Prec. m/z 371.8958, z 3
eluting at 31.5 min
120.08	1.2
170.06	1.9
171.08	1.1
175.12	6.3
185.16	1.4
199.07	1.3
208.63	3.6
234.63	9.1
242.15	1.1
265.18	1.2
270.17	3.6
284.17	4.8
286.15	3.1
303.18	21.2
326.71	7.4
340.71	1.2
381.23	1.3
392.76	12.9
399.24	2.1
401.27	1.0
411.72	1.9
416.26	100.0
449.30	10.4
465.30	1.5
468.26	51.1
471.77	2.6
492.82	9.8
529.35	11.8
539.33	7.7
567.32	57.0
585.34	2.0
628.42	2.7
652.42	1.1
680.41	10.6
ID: ESLRVILQR
Estimated confidence: very high, 99%
PTMs: none
Calculated monoisotopic mass: 1112.6666 Da
Matched intensity: 91%
Bond coverage: 8 of 8
Explained peaks:
* 416.26 = y3+
* 567.32 = b5-H2O+
* 468.26 = b4-H2O+
* 303.18 = y2+
* 392.76 = y6++
* 529.35 = y4+
* 680.41 = b6-H2O+
* 449.30 = y7++
* 492.82 = y8++
* 234.63 = b4-H2O++
* 175.12 = y1+
* 284.17 = b5-H2O++
* 208.63 = y3++
* 286.15 = y2-NH3+
* 628.42 = y5+
* 399.24 = y3-NH3+
* 585.34 = b5+
* 199.07 = b2-H2O+
* 340.71 = b6-H2O++
* 265.18 = y4++
* 242.15 = internal LQ

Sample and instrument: Sample details: run type: standard. The fragmentation method was HCD. Sample: chemically synthesised peptides.